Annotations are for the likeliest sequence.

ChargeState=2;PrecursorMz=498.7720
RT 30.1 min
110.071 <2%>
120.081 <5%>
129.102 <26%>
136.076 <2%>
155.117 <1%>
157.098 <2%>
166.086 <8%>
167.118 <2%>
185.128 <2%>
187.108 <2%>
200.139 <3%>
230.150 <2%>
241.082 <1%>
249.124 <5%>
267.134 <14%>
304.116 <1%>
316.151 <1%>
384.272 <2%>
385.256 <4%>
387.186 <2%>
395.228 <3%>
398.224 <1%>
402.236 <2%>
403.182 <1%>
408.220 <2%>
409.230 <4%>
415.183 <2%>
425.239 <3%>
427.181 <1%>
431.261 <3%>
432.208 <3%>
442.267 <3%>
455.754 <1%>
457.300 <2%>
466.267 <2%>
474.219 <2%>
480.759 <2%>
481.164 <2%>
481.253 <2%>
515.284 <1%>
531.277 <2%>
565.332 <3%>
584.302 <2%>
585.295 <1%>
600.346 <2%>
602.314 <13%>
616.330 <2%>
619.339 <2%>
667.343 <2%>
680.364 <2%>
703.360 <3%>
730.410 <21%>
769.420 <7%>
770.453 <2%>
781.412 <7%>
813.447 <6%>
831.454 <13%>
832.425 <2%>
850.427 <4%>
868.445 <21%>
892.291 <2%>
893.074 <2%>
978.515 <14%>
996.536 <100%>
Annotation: 166.086 is y1 +F | 267.134 is y2 +T | 395.228 is y3 +K | 466.267 is y4 +A | 565.332 is y5 +V | 680.364 is y6 +D | 781.412 is y7 +T | 868.445 is y8 +S | 432.208 is b4 | 531.277 is b5 +V | 602.314 is b6 +A | 730.410 is b7 +K | 831.454 is b8 +T | 249.124 is y2-H2O | 850.427 is y8-H2O | 415.183 is b4-NH3 | 584.302 is b6-H2O | 585.295 is b6-NH3 | 813.447 is b8-H2O | 996.536 is parent | 304.116 is int. STD | 316.151 is int. TDV | 387.186 is int. TDVA | 403.182 is int. STDV | 120.081 is Imm-F
Proposed peptide: KSTDVAKTF
Estimated probability: 0.99
Modifications: none
Elemental formula: C44H73N11O15
Monoisotopic mass: 995.5288 Da
Mass error: +0.7 ppm
Bonds covered: 8 of 8
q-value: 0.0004
Species: Homo sapiens
Precursor neutral mass: 995.529 Da
Residues the ladder does not order: none

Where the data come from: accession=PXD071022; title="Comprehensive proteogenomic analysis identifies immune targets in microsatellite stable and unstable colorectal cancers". Material from Homo sapiens was analysed. Experimental condition: material: primary tumor tissue (colon); clinical group: mucinous adenocarcinoma; extract: HLA class I peptides (W6/32 immunoprecipitation). Protease: none. These spectra were measured on Orbitrap Ascend.